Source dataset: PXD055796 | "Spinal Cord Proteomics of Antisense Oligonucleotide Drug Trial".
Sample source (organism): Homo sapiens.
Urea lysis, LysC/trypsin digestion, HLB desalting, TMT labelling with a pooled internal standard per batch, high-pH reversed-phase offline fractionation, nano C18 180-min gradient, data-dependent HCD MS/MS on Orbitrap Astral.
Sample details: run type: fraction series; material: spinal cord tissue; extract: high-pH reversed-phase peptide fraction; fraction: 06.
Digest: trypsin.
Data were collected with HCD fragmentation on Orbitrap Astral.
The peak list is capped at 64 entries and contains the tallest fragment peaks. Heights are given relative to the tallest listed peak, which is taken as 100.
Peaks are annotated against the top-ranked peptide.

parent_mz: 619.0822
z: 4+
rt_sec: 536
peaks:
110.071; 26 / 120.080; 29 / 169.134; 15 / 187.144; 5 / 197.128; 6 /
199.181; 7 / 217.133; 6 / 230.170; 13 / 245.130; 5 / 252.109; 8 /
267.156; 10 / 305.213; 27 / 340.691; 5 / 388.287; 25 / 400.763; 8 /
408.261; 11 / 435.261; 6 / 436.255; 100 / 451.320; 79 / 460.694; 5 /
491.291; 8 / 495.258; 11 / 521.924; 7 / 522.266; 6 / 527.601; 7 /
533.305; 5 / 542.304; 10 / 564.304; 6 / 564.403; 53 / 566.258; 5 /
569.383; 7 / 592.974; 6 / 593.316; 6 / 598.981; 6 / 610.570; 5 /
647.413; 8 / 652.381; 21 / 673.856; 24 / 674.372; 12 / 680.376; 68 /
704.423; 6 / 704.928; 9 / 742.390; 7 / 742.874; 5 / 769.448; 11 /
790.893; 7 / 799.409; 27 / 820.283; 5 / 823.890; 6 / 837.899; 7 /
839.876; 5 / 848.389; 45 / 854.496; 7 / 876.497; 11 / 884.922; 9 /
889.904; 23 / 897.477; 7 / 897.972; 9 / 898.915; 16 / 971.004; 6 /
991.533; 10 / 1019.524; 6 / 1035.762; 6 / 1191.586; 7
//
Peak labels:
b1	436.255
y1	451.320
b3	680.376
y2	564.403
b13++	848.389
Imm-F	120.080
cleaved tag	305.213
y12++	799.409
Imm-H	110.071
y10++	673.856
b14-H2O++	889.904
a3	652.381
b14++	898.915
int(PV-CO)	169.134
y11+++	495.258
a1	408.261
b5	876.497
y14++ iso1	897.972
int(NH)	252.109
y11++	742.390
y14++	897.477
y12-NH3++	790.893
int(PV)	197.128
b7++	564.304
y15++	971.004
int(PF-CO)	217.133
y16++	1019.524
int(PF)	245.130
b2	533.305
b13-NH3++	839.876
Interpretation: (+304.21)-MPFPVNHGASSEDTLLK(+304.21), carrying a sodium ion in place of a proton (+21.982 Da) at an undetermined site - high
Protein's organism: Homo sapiens